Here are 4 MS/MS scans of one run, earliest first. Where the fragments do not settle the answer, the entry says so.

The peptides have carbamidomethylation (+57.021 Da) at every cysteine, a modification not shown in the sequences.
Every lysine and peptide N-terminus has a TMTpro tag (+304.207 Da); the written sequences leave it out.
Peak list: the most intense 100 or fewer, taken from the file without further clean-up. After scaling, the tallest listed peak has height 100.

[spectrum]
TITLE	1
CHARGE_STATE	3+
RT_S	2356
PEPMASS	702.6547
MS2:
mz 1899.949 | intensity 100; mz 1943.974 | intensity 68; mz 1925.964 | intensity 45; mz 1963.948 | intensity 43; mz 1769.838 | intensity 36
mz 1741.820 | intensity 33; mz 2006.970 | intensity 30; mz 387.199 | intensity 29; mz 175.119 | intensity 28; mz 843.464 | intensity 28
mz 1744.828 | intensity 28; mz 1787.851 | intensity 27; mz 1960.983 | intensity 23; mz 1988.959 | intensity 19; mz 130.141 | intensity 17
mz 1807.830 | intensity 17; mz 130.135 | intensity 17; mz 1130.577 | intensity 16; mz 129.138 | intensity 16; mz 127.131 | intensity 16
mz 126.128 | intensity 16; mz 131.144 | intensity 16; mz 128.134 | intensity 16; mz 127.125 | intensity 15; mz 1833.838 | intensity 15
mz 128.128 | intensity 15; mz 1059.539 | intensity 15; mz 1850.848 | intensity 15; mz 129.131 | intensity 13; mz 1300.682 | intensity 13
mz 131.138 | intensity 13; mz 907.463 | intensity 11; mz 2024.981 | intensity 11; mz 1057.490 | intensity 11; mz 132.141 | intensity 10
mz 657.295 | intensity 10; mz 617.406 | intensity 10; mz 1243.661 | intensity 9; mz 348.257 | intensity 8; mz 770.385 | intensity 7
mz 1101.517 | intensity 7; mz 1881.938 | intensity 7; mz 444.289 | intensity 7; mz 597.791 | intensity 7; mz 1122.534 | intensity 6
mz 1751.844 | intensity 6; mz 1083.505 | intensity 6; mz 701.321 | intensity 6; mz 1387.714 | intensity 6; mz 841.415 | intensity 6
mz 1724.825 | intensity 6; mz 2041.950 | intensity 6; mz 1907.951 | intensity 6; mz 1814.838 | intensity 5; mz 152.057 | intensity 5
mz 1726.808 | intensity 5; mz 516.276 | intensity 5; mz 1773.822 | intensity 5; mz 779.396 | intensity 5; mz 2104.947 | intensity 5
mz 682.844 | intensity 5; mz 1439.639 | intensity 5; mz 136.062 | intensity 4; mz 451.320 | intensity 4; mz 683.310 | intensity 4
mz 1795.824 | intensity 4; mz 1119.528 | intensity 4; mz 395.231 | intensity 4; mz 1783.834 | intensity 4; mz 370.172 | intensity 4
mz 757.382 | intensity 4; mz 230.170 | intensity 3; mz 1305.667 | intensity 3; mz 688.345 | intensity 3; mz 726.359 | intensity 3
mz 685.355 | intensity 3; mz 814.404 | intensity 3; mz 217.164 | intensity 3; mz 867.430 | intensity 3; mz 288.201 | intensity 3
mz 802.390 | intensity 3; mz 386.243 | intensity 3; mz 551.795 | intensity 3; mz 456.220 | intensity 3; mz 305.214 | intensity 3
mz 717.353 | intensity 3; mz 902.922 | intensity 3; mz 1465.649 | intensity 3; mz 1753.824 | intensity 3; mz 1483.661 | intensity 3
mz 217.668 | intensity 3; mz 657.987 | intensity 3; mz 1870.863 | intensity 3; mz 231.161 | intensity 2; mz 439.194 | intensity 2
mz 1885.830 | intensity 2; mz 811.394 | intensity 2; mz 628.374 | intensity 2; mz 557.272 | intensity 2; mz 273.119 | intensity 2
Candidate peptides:
* RPSM[+15.9949]DSEALGSTS[+79.9663]PDR: 0.85
* RPSM[+15.9949]DSEALGS[+79.9663]TSPDR: 0.05
* RPSM[+15.9949]DSEALGST[+79.9663]SPDR: 0.05
Calculated mass: 2104.9421 Da
Taxon: Mus musculus
Measured neutral mass: 2104.942 Da
Peak assignments for the first candidate:
126.128	reporter ion
127.125	reporter ion
127.131	reporter ion
128.128	reporter ion
128.134	reporter ion
129.131	reporter ion
129.138	reporter ion
130.135	reporter ion
130.141	reporter ion
131.138	reporter ion
131.144	reporter ion
132.141	reporter ion
175.119	y1+
231.161	b1++
273.119	y2-NH3+
305.214	whole tag
370.172	y3-NH3+
387.199	y3+
456.220	y4-H3PO4+
557.272	y5-H3PO4+
597.791	b8++
617.406	a3+
628.374	b3-NH3+
682.844	b10++
717.353	b11-H2O++
726.359	b11++
811.394	b13-H3PO4++
814.404	y8-H3PO4+
843.464	b5-CH4SO+
907.463	b5+
1059.539	b7-CH4SO+
1101.517	y11-H3PO4+
1130.577	b8-CH4SO+
1243.661	b9-CH4SO+
1300.682	b10-CH4SO+
1387.714	b11-CH4SO+

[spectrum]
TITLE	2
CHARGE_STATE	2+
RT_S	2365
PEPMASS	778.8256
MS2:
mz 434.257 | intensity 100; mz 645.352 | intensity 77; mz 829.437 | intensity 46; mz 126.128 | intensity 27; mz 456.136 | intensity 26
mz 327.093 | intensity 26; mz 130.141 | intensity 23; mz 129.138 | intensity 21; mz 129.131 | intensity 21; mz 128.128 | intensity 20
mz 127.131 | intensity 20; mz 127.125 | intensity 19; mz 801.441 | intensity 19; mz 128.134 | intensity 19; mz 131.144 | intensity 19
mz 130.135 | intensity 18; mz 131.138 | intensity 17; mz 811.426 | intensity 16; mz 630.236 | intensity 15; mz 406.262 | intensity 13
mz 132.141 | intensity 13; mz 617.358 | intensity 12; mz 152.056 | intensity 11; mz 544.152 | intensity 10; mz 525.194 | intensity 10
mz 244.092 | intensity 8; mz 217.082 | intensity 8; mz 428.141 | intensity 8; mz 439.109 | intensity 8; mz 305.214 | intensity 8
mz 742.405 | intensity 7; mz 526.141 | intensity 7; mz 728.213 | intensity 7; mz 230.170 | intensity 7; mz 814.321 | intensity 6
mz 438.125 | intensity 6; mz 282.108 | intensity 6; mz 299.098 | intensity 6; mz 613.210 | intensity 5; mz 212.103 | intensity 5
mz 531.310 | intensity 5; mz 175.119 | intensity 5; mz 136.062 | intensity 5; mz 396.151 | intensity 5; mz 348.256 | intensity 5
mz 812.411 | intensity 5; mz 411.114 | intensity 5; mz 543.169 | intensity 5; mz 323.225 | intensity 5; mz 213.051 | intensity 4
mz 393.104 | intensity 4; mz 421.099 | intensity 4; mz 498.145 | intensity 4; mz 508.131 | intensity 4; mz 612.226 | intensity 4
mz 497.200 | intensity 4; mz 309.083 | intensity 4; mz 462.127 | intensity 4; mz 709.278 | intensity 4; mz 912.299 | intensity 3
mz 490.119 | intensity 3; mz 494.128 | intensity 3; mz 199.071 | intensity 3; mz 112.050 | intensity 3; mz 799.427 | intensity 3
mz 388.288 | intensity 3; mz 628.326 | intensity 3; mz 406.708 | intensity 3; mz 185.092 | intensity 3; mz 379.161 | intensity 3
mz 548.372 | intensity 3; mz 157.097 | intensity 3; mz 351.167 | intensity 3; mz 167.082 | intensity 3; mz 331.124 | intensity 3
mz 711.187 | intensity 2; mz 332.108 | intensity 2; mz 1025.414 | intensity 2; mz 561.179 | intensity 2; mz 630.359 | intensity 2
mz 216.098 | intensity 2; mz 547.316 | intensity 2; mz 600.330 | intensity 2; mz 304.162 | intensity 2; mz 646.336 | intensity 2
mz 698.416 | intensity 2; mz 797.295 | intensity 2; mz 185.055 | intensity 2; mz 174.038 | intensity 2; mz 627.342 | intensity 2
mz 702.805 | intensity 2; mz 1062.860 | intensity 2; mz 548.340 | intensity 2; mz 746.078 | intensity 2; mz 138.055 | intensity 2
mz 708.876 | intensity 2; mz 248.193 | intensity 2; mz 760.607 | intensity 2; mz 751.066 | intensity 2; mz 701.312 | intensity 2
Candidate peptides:
* EPNPSPS[+79.9663]DNES: 0.90
* EPNPSPSDNES[+79.9663]: 0.10
Calculated mass: 1555.6364 Da
Taxon: Mus musculus
Measured neutral mass: 1555.637 Da
Peak assignments for the first candidate:
126.128	reporter ion
127.125	reporter ion
127.131	reporter ion
128.128	reporter ion
128.134	reporter ion
129.131	reporter ion
129.138	reporter ion
130.135	reporter ion
130.141	reporter ion
131.138	reporter ion
131.144	reporter ion
132.141	reporter ion
157.097	internal PS-CO
167.082	internal PS-H2O
185.092	internal PS
212.103	internal PN
216.098	internal NE-CO
217.082	y2-H2O+
244.092	internal NE
305.214	whole tag
331.124	y3-H2O+
332.108	y3-NH3+
406.262	a1+
434.257	b1+
494.128	internal PS[+79.9663]DN
531.310	b2+
617.358	a3+
627.342	b3-H2O+
628.326	b3-NH3+
630.236	y6-H3PO4+
645.352	b3+
711.187	y6-NH3+
728.213	y6+
742.405	b4+
801.441	a5+
811.426	b5-H2O+
812.411	b5-NH3+
814.321	y8-H3PO4+
829.437	b5+
912.299	y8+
1025.414	y10-H3PO4+

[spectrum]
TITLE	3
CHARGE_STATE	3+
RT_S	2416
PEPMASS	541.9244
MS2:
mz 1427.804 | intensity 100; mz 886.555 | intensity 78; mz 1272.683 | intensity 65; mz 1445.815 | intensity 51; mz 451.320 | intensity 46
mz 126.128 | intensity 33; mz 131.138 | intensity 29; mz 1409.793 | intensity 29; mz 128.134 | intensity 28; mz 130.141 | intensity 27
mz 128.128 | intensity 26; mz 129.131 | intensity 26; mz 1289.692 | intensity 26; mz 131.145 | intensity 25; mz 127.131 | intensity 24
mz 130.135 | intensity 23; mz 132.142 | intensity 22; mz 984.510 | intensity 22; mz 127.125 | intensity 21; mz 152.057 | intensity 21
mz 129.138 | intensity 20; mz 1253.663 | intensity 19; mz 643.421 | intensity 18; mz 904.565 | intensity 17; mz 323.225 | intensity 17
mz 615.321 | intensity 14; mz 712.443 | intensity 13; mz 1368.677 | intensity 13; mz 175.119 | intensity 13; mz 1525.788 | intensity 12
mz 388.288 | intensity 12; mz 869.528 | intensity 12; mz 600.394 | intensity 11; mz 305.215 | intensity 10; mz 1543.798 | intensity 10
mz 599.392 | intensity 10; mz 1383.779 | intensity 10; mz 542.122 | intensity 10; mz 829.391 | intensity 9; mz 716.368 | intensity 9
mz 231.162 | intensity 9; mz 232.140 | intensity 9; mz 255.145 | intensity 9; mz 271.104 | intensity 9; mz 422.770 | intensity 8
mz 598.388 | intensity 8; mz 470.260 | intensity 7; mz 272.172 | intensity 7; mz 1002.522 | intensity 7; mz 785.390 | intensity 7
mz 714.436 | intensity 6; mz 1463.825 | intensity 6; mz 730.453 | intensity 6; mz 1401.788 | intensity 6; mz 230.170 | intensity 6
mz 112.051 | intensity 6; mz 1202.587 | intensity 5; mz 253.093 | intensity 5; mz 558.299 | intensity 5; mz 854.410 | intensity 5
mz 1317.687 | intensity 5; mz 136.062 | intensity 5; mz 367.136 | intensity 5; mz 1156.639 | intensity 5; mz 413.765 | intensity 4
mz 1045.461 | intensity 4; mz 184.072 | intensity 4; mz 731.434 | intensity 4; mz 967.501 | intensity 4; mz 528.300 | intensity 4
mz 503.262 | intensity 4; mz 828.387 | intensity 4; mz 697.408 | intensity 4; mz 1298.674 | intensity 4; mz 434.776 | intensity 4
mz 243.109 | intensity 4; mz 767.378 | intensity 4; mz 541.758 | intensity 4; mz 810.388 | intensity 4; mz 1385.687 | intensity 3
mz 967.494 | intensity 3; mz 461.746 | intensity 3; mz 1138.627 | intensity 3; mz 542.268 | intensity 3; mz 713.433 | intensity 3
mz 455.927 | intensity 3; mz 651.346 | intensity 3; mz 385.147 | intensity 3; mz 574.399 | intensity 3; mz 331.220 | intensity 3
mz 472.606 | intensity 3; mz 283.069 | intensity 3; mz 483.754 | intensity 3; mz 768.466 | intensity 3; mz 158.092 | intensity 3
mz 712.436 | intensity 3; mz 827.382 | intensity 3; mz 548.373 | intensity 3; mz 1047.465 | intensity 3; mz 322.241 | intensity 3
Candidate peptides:
* RLS[+79.9663]S[+79.9663]TGGQTPR: 0.50
* RLS[+79.9663]ST[+79.9663]GGQTPR: 0.35
* RLSS[+79.9663]T[+79.9663]GGQTPR: 0.05
Taxon: Mus musculus
Measured neutral mass: 1622.751 Da
Peak assignments for the first candidate:
126.128	reporter ion
127.125	reporter ion
127.131	reporter ion
128.128	reporter ion
128.134	reporter ion
129.131	reporter ion
129.138	reporter ion
130.135	reporter ion
130.141	reporter ion
131.138	reporter ion
131.145	reporter ion
132.142	reporter ion
158.092	y1-NH3+
175.119	y1+
231.162	b1++
255.145	y2-NH3+
272.172	y2+
305.215	whole tag
558.299	y5+
574.399	b2+
615.321	y6+
643.421	b3-H3PO4+
716.368	y7+
785.390	y8-H3PO4+

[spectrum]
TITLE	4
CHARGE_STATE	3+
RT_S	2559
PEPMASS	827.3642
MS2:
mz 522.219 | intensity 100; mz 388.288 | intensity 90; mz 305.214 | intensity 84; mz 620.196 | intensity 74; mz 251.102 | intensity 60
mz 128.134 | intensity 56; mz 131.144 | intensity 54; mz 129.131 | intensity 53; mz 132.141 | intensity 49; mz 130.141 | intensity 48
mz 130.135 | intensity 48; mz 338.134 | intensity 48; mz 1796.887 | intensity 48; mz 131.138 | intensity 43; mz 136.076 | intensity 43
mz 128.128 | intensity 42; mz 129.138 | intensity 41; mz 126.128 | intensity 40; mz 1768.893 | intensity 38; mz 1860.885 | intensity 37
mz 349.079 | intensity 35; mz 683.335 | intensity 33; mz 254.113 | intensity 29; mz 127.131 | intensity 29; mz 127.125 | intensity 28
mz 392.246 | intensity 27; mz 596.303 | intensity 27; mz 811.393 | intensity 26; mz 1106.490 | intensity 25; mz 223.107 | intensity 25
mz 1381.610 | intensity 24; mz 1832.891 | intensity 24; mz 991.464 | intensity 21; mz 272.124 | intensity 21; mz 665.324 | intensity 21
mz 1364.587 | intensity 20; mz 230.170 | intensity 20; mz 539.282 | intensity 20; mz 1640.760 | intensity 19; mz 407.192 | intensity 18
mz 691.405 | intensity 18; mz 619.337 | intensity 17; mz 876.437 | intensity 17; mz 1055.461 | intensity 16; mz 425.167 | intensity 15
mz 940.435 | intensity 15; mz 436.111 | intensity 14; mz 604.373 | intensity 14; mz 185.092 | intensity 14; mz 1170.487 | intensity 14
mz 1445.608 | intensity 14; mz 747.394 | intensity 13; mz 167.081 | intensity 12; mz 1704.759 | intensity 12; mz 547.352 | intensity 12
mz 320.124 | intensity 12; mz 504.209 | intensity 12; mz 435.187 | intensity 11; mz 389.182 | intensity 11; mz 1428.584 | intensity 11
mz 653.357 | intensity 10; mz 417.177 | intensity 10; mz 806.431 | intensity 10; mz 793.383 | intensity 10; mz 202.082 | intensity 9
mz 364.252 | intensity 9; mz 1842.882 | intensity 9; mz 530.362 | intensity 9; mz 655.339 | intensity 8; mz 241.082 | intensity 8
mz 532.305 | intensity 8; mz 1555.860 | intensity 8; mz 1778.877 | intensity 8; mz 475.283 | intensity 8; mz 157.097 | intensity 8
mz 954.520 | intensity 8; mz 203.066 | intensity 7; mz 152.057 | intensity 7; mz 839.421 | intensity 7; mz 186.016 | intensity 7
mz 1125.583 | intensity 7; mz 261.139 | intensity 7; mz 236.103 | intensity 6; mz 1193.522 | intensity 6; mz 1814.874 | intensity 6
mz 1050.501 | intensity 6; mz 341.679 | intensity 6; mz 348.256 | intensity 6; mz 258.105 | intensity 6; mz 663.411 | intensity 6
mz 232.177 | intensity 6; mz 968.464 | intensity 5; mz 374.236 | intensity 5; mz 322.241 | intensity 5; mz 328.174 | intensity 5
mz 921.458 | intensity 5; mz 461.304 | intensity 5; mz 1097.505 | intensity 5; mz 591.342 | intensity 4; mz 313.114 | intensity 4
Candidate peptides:
* SM[+15.9949]GSQEDDSGNKPSSYS[+79.9663]: 0.80
* SM[+15.9949]GSQEDDSGNKPSS[+79.9663]YS: 0.15
Taxon: Mus musculus
Measured neutral mass: 2479.071 Da
Peak assignments for the first candidate:
126.128	reporter ion
127.125	reporter ion
127.131	reporter ion
128.128	reporter ion
128.134	reporter ion
129.131	reporter ion
129.138	reporter ion
130.135	reporter ion
130.141	reporter ion
131.138	reporter ion
131.144	reporter ion
132.141	reporter ion
136.076	imm Y
157.097	internal PS-CO
167.081	internal PS-H2O
185.092	internal PS
186.016	y1+
203.066	internal DS
251.102	y2-H3PO4+
254.113	internal PSS-H2O
272.124	internal PSS
305.214	whole tag
338.134	y3-H3PO4+
349.079	y2+
364.252	a1+
392.246	b1+
425.167	y4-H3PO4+
435.187	internal PSSY
436.111	y3+
475.283	b2-CH4SO+
522.219	y5-H3PO4+
530.362	internal KP
532.305	b3-CH4SO+
539.282	b2+
547.352	internal NK
596.303	b3+
604.373	internal GNK
619.337	b4-CH4SO+
620.196	y5+
655.339	a4+
665.324	b4-H2O+
683.335	b4+
691.405	internal SGNK
747.394	b5-CH4SO+
793.383	b5-H2O+
811.393	b5+
876.437	b6-CH4SO+
940.435	b6+
954.520	y6-H3PO4+
991.464	b7-CH4SO+
1055.461	b7+
1106.490	b8-CH4SO+
1125.583	y8-H3PO4+
1170.487	b8+
1193.522	b9-CH4SO+
1364.587	b11-CH4SO+
1428.584	b11+
1796.887	b12-CH4SO+
1832.891	a12+
1842.882	b12-H2O+
1860.885	b12+

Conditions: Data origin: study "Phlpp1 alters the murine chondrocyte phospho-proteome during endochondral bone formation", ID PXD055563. The sample is from Mus musculus. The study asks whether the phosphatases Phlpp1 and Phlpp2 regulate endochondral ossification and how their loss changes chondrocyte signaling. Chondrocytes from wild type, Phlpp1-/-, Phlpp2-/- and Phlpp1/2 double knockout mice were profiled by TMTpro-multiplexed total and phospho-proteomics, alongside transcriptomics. Conditions of this sample: material: chondrocytes; extract: phosphopeptide enriched (Fe-NTA); fraction: 10. The peptides result from digestion with trypsin. Data acquired on Orbitrap Fusion Lumos.